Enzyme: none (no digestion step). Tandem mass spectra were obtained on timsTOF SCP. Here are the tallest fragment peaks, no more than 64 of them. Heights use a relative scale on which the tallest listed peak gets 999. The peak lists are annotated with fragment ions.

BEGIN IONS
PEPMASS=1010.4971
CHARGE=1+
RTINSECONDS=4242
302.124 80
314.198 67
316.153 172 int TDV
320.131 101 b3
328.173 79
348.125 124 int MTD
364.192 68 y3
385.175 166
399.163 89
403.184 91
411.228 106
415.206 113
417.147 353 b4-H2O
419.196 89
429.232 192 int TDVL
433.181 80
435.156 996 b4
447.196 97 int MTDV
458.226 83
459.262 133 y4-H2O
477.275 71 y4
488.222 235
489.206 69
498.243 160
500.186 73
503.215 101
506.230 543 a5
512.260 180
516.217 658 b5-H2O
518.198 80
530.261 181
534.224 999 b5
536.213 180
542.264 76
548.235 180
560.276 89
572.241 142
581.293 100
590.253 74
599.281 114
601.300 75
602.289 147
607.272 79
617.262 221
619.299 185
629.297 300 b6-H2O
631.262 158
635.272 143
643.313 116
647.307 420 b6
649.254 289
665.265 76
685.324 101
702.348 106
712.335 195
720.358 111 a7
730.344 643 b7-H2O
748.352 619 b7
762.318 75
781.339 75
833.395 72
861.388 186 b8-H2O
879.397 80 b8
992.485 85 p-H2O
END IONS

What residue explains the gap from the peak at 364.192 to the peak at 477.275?
A residue mass of 113.084, that of leucine or isoleucine (L/I), matches the observed gap of 113.083.

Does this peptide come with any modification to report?
The answer is no.

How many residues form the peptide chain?
9 residues long.

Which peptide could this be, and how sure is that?
SMTDVLTML (confident)

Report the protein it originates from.
Sickle tail protein homolog (KIAA1217, Q5T5P2), residues 809 to 817.